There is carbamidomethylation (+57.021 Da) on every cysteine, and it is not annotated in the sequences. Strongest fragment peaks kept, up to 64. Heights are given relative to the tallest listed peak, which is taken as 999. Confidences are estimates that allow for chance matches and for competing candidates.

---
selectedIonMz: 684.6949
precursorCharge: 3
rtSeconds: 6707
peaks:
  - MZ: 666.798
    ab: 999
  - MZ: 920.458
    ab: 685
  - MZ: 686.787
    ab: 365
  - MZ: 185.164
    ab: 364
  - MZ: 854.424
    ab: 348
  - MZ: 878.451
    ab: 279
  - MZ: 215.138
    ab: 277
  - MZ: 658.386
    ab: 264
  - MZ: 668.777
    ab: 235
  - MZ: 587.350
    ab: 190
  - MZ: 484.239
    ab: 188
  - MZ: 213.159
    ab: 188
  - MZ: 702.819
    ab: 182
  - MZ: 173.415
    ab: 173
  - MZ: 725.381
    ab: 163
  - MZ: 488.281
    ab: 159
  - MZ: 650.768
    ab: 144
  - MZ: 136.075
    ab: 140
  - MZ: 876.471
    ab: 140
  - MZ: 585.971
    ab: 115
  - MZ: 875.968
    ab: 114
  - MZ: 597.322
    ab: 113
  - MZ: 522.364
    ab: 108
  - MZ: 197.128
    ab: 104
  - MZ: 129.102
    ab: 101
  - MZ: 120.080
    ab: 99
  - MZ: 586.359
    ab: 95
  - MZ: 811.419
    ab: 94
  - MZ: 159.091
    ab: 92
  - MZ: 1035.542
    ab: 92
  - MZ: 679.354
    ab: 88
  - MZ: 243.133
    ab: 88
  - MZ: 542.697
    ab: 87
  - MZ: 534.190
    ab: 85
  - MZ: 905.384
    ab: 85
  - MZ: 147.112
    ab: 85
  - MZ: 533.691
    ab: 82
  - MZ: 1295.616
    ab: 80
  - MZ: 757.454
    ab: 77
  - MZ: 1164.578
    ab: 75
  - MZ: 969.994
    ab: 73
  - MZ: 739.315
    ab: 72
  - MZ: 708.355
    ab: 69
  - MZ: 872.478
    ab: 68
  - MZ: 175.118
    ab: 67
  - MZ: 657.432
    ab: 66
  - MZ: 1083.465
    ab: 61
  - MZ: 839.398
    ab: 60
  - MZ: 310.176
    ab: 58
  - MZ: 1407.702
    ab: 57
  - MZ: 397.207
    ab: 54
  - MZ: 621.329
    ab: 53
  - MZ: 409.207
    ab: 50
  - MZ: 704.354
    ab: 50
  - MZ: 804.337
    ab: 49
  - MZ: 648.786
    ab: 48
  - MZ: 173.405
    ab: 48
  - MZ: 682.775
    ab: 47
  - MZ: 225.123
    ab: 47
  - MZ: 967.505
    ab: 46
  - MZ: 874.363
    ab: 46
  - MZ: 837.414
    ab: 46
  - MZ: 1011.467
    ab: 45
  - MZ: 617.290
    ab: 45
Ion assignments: immonium Y 136.075 | y1 175.118 | a2 185.164 | b2 213.159 | y4 488.281 | y5 587.350 | y6 658.386 | y12++ 704.354 | y7 757.454 | y14++ 811.419 | y8 872.478 | y16++ 920.458 | y17++ 969.994 | y9 1035.542 | y10 1164.578 | b11 1295.616 | y12 1407.702
Candidate: IVSMTLDKEYDVAVEAIR 99%
Modifications: none; Molecular formula: C90H150N22O30S; Theoretical neutral mass: 2051.0609 Da; Error: +1.0 ppm; Backbone bonds with an ion: 12 of 17; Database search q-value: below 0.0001; Protein match: Cohesin subunit SA-1 (STAG1, Q8WVM7); Location: 378-395; Protein's organism: Homo sapiens; Measured neutral mass: 2051.063 Da

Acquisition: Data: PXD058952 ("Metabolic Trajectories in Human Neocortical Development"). Organism of origin: Homo sapiens. Digestion protease: trypsin. Spectra from Orbitrap Fusion, fragmentation method HCD.